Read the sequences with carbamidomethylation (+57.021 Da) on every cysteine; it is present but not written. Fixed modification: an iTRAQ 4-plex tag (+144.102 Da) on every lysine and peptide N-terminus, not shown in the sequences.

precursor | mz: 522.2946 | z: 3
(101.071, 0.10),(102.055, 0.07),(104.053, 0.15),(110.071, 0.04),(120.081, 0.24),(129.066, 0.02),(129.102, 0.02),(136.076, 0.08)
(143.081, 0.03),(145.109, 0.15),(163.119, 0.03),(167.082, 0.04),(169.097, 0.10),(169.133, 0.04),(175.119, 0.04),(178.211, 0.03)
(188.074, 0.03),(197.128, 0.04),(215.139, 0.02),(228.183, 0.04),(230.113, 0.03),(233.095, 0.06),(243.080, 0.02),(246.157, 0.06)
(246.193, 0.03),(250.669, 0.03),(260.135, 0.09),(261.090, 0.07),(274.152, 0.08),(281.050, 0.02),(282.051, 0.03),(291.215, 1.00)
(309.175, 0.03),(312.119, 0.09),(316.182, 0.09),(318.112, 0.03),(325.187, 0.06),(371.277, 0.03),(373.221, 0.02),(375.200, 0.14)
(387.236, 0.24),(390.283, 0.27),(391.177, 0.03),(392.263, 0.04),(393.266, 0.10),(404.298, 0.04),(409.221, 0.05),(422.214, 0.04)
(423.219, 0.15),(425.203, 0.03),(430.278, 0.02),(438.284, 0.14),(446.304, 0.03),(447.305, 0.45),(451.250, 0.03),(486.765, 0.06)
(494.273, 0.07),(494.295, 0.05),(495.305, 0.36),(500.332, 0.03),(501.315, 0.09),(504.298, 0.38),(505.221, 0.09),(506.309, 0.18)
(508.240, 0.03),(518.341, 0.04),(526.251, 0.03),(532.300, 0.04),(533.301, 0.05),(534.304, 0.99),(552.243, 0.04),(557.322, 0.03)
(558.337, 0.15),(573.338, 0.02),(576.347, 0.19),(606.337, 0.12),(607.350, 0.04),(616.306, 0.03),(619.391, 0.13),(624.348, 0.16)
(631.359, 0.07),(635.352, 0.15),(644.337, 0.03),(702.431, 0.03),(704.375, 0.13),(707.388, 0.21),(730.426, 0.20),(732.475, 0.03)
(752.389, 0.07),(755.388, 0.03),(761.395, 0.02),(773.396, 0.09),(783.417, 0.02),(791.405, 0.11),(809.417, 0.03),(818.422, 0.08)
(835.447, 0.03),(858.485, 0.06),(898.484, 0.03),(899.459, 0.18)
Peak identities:
y1: 291.22
y2: 390.28
y3: 447.31
y4: 576.35
y5: 707.39
y6: 835.45
b1: 274.15
b2: 387.24
b3: 534.30
b4: 631.36
b5: 730.43
b6: 858.49
y3-17: 430.28
y4-18: 558.34
y6-17: 818.42
y6-18^2: 409.22
a1: 246.16
a3: 506.31
a5: 702.43
internal PV-28: 169.13
internal PV: 197.13
internal ME-28: 233.10
internal ME-18: 243.08
internal ME: 261.09
internal MEG: 318.11
internal PVQ: 325.19
Imm-Q: 101.07
Imm-E: 102.06
Imm-M: 104.05
Imm-F: 120.08
tag ion: 145.11
Best candidate: ELFPVQMEGVK, probability 99%
Modifications: only the fixed ones
Formula: C66[13C]6H117N15[15N]2O19S
Precursor error: +2.9 ppm
Matched intensity: 54%
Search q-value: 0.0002
Protein's organism: Mus musculus
Precursor neutral mass: 1563.862 Da
Residues the ladder does not order: none

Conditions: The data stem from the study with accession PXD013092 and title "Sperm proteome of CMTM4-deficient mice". Organism(s): Mus musculus. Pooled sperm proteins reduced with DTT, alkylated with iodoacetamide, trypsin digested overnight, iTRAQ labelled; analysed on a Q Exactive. Recorded for this sample: material: sperm; itraq mix: Cmtm4 knockout and wild type. Cleavage enzyme: trypsin. MS/MS acquired on Q Exactive.